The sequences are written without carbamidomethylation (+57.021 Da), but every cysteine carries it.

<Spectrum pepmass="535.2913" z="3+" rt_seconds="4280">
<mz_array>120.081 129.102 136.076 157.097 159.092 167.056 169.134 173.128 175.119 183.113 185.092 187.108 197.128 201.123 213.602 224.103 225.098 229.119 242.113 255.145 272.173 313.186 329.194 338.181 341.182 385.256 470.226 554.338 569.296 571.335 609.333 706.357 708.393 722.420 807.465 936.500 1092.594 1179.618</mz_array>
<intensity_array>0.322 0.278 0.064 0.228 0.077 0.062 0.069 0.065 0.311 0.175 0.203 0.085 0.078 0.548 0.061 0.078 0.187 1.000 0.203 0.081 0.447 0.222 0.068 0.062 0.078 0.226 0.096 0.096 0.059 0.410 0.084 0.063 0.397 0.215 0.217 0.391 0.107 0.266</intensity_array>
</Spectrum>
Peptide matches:
#1 IDVPSGVEVHWLPR, 99%
Modifications: none | Chemical formula: C74H114N20O20 | Calculated monoisotopic mass: 1602.8518 Da | Bonds covered: 11 of 13 | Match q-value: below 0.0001 | Precursor neutral mass: 1602.852 Da | Order taken from the database: I1-D2, V3-P4
Annotation:
int(GV-CO) 129.102
int(GV) 157.097
immonium W 159.092
int(VP-CO) 169.134
y1 175.119
int(PS) 185.092
int(VP) 197.128
a2 201.123
int(PSG-H2O) 224.103
b2 229.119
int(PSG) 242.113
y2-NH3 255.145
y2 272.173
int(VPSG) 341.182
y3 385.256
int(PSGVE) 470.226
b6 569.296
y4 571.335
y5 708.393
y6 807.465
y7 936.500
y9 1092.594
y10 1179.618

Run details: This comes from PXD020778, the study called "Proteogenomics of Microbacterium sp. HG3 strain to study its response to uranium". This sample is of Microbacterium sp. origin. Protein cleavage by trypsin. The instrument in this experiment was Q Exactive HF.